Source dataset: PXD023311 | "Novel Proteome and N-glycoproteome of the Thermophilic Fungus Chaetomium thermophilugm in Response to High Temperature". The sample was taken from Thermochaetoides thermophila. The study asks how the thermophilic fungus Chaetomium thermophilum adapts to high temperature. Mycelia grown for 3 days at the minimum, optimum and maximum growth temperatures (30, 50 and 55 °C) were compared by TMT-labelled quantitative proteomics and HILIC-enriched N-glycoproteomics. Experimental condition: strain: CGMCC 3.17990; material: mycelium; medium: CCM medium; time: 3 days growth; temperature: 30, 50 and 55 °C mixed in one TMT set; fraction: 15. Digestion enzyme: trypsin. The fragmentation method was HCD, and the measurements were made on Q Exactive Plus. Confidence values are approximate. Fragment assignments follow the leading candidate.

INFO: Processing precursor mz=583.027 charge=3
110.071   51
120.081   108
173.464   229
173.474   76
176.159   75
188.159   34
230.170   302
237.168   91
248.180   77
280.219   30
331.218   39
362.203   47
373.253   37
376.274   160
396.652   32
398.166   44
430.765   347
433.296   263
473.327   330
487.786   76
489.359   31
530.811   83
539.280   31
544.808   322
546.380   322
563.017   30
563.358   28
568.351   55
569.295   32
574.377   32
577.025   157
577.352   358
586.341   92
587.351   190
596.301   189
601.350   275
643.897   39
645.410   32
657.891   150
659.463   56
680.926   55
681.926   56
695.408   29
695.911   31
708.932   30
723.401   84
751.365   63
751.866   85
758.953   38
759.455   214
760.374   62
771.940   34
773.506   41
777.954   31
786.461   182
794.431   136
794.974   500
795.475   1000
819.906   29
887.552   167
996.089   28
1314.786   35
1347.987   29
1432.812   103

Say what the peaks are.
y1 = 376.274, y2 = 433.296, y3 = 546.380, y4 = 659.463, y5 = 773.506, y6 = 887.552, y8^2+ = 708.932, b1 = 331.218, b3^2+ = 430.765, b4^2+ = 487.786, b5^2+ = 544.808, b6^2+ = 601.350, b7 = 1314.786, b7^2+ = 657.891, p-18^3+ = 577.025, p-17^3+ = 577.352, cleaved tag = 230.170

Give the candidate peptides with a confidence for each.
1) (tmt)-TK(tmt)D(cam)NNLLGK(tmt) (confidence 90%)